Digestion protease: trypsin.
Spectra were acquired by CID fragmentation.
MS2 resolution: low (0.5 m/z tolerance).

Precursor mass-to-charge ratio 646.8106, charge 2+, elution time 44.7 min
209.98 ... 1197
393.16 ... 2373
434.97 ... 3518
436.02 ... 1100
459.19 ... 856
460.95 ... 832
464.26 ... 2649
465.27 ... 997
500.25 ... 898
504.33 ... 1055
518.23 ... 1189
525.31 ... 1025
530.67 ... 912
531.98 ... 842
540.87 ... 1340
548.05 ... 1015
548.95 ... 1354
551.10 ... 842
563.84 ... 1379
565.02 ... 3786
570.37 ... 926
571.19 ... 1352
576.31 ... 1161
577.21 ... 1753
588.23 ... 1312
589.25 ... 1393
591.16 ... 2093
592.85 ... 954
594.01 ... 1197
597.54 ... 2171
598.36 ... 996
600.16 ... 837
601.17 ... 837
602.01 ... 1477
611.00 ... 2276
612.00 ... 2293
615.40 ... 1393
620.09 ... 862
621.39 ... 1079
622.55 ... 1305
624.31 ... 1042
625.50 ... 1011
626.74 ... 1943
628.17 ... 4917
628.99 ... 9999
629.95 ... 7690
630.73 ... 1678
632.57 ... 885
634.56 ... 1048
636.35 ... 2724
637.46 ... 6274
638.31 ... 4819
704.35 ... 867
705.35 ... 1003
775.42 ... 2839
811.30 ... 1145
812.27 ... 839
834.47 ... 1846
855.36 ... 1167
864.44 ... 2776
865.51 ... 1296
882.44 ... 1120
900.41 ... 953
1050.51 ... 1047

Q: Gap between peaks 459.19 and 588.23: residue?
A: The gap comes to 129.04. The residue that fits is glutamate (E), residue mass 129.04.

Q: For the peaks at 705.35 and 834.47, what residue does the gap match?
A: The step is 129.12; glutamate (E) has residue mass 129.04 and matches it.

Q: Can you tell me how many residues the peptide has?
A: It has 11 residues.

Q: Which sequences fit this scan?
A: ELSEEQIASMR, probability 0.99

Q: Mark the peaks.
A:
- y3, 393.16
- b4, 459.19
- y4, 464.26
- y4 isotope, 465.27
- y5, 577.21
- b5, 588.23
- precursor-H2O++, 637.46
- y6, 705.35
- b7-H2O, 811.30
- y7, 834.47
- b8-H2O, 882.44
- b8, 900.41
- y9, 1050.51

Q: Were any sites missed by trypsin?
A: None present.

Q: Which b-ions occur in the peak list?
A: b4, b5 and b8.

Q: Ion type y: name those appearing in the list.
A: y3, y4, y5, y6, y7 and y9.